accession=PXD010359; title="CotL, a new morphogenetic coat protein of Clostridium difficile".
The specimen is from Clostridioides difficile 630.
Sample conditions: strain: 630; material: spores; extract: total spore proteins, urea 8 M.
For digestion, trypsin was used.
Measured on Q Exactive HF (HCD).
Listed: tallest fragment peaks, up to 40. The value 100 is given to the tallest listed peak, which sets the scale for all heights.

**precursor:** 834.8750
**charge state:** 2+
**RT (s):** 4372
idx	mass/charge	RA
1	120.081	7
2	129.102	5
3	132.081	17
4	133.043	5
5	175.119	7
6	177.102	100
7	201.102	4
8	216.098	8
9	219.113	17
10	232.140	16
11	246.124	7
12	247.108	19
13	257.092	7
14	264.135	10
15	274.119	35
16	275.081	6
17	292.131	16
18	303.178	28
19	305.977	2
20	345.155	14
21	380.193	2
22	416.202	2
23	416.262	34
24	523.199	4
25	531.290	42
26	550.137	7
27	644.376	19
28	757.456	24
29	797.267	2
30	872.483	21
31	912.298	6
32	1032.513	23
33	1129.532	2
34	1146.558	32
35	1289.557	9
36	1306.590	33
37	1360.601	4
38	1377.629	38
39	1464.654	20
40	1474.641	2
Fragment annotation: 177.102 (a1), 531.290 (y5), 1377.629 (y12), 274.119 (b2-H2O), 416.262 (y4), 1306.590 (y11), 1146.558 (y10), 303.178 (y3), 757.456 (y7), 1032.513 (y9), 872.483 (y8), 1464.654 (y13), 644.376 (y6), 232.140 (y2), 292.131 (b2), 345.155 (b3-H2O), 264.135 (a2), 1289.557 (y11-NH3), 120.081 (Imm-F), 175.119 (y1), 550.137 (internal C(cam)NC(cam)D), 912.298 (b7), 275.081 (internal C(cam)N), 133.043 (Imm-C(cam)), 1360.601 (y12-NH3), 523.199 (b4), 797.267 (b6), 1129.532 (y10-NH3)
Rank 1: (cam)-FSAC(cam)NC(cam)DLIDIAGR - moderate, 80%